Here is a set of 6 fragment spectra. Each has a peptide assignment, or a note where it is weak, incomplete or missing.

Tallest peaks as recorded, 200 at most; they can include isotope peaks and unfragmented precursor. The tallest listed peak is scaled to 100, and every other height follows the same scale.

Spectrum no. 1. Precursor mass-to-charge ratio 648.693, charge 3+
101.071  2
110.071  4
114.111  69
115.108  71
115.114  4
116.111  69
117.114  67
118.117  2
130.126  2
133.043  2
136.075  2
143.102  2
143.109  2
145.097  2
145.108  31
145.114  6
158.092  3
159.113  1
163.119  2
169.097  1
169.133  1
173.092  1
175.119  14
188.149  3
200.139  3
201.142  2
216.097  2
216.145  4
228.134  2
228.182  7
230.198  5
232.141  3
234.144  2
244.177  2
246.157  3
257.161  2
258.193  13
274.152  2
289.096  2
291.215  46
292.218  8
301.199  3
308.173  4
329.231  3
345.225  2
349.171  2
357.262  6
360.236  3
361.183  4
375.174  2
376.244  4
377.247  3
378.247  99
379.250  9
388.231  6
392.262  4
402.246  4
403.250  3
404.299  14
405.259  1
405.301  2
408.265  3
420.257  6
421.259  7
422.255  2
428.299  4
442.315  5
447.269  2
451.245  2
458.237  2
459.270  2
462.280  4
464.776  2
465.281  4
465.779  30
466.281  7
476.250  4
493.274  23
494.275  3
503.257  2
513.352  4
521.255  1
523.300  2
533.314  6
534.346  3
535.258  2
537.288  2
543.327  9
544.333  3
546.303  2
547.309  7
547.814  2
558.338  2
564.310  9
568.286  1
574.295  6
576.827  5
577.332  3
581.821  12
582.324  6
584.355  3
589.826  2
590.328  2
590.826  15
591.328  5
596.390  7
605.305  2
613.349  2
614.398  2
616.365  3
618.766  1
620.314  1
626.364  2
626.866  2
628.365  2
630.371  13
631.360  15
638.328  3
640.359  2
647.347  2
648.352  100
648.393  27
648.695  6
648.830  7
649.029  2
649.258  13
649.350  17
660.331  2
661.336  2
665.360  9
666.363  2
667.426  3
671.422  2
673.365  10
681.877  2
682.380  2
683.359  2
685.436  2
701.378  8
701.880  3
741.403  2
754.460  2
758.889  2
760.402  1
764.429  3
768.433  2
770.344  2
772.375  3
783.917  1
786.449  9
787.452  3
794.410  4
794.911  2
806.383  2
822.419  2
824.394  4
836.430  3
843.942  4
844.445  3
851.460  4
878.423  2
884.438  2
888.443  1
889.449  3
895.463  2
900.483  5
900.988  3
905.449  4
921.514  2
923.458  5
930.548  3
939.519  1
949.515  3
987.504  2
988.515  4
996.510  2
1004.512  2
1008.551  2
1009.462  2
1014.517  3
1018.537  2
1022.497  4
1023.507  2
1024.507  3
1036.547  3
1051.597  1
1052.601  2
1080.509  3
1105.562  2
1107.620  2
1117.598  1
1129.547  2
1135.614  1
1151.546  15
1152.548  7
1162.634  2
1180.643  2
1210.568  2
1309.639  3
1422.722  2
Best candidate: none found

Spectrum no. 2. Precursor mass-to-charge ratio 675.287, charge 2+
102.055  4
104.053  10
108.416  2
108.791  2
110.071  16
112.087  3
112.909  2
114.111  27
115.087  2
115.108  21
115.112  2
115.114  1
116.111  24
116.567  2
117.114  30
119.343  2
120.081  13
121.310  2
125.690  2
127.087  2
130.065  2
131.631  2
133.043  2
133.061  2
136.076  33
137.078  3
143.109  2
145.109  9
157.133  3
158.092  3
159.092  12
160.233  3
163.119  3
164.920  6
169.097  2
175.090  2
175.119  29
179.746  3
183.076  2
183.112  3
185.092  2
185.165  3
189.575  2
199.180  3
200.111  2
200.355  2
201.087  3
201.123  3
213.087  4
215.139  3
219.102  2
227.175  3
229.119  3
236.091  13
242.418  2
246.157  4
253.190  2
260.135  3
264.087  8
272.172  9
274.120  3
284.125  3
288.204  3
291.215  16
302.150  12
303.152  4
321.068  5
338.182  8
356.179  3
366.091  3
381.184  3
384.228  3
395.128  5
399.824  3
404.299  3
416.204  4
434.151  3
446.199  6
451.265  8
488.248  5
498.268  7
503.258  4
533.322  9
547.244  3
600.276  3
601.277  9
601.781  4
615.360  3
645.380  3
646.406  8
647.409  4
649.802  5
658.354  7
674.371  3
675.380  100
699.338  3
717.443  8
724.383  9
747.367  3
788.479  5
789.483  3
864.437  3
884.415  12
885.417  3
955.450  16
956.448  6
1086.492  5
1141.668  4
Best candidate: unknown

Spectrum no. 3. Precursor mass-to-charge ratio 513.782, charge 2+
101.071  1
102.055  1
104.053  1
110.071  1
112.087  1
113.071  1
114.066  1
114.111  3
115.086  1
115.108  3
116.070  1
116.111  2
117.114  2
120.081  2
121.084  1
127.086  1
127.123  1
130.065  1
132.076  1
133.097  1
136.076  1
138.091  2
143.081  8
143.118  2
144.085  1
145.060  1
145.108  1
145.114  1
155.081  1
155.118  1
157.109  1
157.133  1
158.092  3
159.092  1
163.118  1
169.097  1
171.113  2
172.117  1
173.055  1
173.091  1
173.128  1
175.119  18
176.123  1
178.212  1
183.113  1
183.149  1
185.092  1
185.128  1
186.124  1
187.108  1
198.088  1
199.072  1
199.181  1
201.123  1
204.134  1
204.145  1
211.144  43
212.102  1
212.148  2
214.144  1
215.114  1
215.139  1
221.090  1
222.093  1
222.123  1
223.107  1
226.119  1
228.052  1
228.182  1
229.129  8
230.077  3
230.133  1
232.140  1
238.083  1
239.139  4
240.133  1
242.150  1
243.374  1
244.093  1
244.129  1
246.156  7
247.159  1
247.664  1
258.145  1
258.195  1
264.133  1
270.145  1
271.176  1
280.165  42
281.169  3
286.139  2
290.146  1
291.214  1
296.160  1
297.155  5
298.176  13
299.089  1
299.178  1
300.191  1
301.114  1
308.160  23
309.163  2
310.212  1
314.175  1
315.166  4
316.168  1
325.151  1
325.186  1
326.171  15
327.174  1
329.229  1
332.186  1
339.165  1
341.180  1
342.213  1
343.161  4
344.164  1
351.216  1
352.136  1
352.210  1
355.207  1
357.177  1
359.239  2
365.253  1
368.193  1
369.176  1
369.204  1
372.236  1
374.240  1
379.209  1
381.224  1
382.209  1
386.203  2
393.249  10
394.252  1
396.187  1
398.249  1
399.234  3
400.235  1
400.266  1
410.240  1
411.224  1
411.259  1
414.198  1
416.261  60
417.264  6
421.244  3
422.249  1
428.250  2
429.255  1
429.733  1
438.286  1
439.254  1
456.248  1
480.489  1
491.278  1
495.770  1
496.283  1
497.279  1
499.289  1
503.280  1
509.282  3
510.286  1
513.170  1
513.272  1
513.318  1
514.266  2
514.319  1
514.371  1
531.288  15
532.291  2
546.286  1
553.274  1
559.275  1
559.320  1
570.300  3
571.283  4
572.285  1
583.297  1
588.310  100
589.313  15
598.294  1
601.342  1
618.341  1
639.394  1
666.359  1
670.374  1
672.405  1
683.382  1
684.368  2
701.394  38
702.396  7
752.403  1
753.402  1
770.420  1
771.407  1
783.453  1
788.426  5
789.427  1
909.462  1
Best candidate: no reliable match

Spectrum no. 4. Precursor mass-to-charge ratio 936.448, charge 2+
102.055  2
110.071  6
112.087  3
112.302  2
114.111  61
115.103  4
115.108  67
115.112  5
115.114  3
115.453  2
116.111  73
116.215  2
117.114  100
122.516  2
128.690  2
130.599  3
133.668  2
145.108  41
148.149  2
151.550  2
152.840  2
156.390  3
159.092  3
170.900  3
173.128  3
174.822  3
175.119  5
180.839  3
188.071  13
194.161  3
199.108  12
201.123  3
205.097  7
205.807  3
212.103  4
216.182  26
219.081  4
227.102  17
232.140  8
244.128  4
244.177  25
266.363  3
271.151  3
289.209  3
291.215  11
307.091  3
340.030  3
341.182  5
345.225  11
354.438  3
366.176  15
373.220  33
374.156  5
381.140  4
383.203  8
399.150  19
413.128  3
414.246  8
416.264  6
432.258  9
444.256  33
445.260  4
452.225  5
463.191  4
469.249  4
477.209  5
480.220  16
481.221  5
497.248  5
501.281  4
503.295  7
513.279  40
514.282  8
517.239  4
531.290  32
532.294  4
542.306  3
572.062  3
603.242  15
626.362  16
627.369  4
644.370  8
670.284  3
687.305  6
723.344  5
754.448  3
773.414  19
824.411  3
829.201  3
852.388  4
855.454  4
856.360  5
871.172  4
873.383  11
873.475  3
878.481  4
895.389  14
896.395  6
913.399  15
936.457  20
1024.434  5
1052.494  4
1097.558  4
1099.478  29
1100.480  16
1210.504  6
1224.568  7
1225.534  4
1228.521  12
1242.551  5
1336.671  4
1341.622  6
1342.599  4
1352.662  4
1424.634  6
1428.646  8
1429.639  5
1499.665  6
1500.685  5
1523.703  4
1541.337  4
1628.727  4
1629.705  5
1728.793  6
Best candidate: no reliable match

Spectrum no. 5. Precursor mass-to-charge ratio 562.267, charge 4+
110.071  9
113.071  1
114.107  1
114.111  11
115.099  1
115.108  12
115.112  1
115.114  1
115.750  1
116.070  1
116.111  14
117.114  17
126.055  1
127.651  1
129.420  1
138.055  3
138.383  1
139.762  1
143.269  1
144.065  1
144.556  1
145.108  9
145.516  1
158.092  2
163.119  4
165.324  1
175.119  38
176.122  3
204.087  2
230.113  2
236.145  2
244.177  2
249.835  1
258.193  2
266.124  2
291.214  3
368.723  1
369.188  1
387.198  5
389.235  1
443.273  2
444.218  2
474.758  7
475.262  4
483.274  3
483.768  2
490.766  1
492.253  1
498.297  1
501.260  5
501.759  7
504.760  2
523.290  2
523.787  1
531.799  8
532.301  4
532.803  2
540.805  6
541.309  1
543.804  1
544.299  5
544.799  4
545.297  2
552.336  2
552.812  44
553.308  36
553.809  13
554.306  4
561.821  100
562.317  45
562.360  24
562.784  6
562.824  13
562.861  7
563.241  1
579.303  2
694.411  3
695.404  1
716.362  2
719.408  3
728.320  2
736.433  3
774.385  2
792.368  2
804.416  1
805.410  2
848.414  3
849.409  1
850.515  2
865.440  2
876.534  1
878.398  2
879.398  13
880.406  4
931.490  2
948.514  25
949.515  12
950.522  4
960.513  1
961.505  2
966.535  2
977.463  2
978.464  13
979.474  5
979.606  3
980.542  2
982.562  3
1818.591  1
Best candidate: unidentified

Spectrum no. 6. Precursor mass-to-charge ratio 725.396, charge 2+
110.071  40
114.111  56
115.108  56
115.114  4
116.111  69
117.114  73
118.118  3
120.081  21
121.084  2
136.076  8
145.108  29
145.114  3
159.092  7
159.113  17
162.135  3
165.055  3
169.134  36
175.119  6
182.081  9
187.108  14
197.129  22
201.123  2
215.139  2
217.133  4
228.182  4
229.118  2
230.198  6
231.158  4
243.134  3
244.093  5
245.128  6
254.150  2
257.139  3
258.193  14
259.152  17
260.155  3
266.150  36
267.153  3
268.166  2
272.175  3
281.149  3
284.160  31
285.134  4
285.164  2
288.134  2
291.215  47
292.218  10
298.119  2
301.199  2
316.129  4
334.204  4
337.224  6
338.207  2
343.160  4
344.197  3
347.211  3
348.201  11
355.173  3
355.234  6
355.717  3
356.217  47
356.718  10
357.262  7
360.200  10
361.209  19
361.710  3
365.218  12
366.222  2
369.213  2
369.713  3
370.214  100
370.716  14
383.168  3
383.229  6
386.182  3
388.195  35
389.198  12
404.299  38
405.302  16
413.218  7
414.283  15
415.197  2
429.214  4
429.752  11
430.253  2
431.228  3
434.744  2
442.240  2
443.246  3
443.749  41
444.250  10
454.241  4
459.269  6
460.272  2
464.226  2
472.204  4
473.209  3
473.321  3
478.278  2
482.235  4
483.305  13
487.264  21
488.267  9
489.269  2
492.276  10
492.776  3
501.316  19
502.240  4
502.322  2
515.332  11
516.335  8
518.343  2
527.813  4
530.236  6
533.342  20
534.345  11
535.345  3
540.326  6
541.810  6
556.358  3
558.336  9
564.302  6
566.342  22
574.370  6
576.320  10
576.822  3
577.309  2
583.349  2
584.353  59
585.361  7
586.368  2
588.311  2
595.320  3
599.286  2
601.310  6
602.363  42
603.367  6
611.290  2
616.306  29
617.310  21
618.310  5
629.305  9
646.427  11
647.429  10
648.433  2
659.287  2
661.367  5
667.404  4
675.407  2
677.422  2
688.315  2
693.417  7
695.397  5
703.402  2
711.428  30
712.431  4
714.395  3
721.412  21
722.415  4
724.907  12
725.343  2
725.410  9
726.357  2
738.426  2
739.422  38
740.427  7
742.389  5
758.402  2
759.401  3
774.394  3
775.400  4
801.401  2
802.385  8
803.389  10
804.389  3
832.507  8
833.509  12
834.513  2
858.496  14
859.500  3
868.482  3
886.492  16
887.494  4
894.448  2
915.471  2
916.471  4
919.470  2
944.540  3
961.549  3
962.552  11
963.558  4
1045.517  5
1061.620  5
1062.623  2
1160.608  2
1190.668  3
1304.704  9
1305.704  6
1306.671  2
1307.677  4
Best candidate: unknown

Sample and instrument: Material from Mus musculus was analysed. Sample conditions: material: sperm; itraq mix: Cmtm4 knockout and wild type. Enzymatic digestion was performed using trypsin. Analysis was carried out on Q Exactive.